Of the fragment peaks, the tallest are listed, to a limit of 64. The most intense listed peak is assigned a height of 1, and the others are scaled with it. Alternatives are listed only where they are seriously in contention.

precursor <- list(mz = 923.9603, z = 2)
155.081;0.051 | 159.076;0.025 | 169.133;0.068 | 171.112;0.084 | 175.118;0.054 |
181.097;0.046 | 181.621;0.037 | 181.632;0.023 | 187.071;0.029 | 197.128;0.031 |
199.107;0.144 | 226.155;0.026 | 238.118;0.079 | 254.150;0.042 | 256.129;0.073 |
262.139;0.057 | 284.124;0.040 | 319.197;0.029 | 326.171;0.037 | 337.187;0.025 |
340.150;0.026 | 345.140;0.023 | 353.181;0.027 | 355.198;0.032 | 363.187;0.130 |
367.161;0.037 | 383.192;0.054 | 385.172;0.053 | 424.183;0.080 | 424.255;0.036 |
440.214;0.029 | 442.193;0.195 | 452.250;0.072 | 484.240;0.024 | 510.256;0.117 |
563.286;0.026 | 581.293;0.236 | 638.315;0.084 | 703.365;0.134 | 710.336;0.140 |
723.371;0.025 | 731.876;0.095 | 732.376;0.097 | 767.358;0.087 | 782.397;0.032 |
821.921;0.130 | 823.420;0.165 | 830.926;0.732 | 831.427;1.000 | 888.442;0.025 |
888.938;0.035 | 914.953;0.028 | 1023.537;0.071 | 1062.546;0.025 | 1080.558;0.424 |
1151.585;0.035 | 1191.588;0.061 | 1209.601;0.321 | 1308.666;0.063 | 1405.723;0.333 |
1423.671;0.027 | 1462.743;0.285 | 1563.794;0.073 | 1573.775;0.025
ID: ADPTGPVEGTVIEAFTDK
Estimated confidence: high, 99%
Alternative assignments: nothing close
Formula: C81H127N19O30; Calculated monoisotopic mass: 1845.8996 Da; Share of listed intensity explained: 93%; Cleavages seen: 15 of 17; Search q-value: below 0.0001; Neutral mass: 1845.906 Da
Peaks accounted for: internal-GP 155.081, a(2) 159.076, internal-PV-28 169.133, internal-PT-28 171.112, internal-PT-18 181.097, b(2) 187.071, internal-PV 197.128, internal-PT 199.107, internal-GPV 254.150, a(3) 256.129, y(2) 262.139, b(3) 284.124, internal-PVE 326.171, internal-PTGP 353.181, internal-TGPV 355.198, y(3) 363.187, b(4)-18 367.161, internal-GPVE 383.192, b(4) 385.172, b(5)-18 424.183, b(5) 442.193, internal-PTGPV 452.250, internal-PVEGT 484.240, y(4) 510.256, y(5)-18 563.286, y(5) 581.293, b(7) 638.315, y(13)^2 703.365, y(6) 710.336, y(14)^2 731.876, y(14)^2+i 732.376, b(8) 767.358, y(15)^2 782.397, y(16)-18^2 821.921, y(7) 823.420, y(16)^2 830.926, y(16)^2+i 831.427, y(17)^2 888.442, y(17)^2+i 888.938, parent-18^2 914.953, y(9) 1023.537, y(10)-18 1062.546, y(10) 1080.558, y(11)-18 1191.588, y(11) 1209.601, y(12) 1308.666, y(13) 1405.723, y(14) 1462.743, y(15) 1563.794

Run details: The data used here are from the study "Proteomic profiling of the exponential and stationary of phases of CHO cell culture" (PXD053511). Sample species: Cricetulus griseus. Recorded for this sample: strain: CHO-K1GS (non-antibody producing); material: cell pellet; medium: CD FortiCHO with 4 mM L-glutamine; treatment: cycloheximide before harvest; dose: 100 µg/ml for 5 min; time: 96 h (exponential phase). Protein cleavage by trypsin. Instrument: Orbitrap Eclipse (fragmentation by HCD).